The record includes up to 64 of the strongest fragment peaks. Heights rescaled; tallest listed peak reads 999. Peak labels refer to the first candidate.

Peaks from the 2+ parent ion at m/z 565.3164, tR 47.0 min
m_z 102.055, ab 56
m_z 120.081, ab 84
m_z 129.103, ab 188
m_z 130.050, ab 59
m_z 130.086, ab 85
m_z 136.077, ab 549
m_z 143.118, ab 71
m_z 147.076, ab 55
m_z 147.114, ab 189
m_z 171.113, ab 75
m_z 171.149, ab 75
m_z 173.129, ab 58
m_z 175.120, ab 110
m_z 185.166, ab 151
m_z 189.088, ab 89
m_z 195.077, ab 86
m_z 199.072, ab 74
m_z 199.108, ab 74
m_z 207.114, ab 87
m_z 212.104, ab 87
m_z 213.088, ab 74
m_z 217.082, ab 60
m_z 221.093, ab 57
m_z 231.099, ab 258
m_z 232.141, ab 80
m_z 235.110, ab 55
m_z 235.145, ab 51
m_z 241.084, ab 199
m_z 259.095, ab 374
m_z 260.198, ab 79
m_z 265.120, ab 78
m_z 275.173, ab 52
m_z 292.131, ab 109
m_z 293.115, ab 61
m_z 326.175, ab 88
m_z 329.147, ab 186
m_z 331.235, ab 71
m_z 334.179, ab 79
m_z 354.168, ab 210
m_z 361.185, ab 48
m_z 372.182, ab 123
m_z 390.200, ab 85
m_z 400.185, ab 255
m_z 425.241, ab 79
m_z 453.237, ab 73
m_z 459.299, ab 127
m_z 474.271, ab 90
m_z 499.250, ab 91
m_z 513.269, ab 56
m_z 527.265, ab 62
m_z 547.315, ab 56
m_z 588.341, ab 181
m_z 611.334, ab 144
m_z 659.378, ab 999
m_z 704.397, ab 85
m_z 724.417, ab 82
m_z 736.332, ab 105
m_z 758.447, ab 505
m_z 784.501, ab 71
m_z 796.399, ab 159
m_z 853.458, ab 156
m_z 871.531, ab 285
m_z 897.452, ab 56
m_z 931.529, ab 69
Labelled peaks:
m/z 102.06: a(1)
m/z 129.10: y(1)-H2O
m/z 130.09: y(1)-NH3
m/z 143.12: internal-VA-CO
m/z 147.11: y(1)
m/z 171.11: internal-VA
m/z 231.10: a(2)
m/z 241.08: b(2)-H2O
m/z 259.10: b(2)
m/z 260.20: y(2)
m/z 329.15: internal-AEQ
m/z 331.24: y(3)
m/z 354.17: b(3)-H2O
m/z 372.18: b(3)
m/z 400.19: internal-AEQA
m/z 453.24: b(4)-H2O
m/z 459.30: y(4)
m/z 588.34: y(5)
m/z 659.38: y(6)
m/z 758.45: y(7)
m/z 871.53: y(8)
Shortlist:
1. EELVAEQALK, probability 0.45
2. EELVAEQAIK, probability 0.45
Observed mass: 1128.618 Da

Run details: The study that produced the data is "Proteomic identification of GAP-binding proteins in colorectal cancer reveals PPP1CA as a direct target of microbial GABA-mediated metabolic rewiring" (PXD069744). Source species: Homo sapiens. The sample: strain: RKO; material: cell lysate; health: colorectal cancer; treatment: glyceraldehyde 3-phosphate. Cleaved with trypsin. The peptide ions were fragmented by HCD; the mass spectrometer was Orbitrap Fusion Lumos.